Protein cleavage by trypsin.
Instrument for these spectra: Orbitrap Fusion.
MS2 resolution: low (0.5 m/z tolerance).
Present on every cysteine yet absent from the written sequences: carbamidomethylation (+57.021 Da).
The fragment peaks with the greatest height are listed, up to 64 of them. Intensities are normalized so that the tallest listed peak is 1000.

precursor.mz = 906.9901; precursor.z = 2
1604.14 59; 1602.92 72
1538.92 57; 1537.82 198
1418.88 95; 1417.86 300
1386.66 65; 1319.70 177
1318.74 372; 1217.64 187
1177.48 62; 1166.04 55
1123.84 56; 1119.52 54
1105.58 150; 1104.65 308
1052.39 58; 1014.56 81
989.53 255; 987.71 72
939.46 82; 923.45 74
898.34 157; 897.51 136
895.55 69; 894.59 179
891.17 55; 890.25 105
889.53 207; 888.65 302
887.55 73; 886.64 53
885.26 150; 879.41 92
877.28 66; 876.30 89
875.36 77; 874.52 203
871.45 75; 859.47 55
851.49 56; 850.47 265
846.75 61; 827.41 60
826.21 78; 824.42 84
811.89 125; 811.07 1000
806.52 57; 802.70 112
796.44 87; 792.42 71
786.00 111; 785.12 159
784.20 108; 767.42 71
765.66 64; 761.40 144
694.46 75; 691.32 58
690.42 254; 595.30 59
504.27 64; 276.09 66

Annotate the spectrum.
276.09 y2
504.27 y4
690.42 y6
761.40 y7
874.52 y8
989.53 y9
1104.65 y10
1217.64 y11
1318.74 y12
1417.86 y13
1602.92 y15
850.47 y16++
824.42 b8
939.46 b9
1537.82 b15
806.52 b8-H2O
796.44 a8
898.34 precursor-H2O++
691.32 y6 iso1
875.36 y8 iso1
1319.70 y12 iso1
1418.88 y13 iso1
1538.92 b15 iso1

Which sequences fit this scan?
LPGQVTLDDLASVLDTR
Chance of being right: 0.99

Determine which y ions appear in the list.
y2, y4, y6, y7, y8, y9, y10, y11, y12, y13, y15 and y16.

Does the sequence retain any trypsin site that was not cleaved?
Missed cleavages: none.

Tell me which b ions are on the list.
b8, b9 and b15.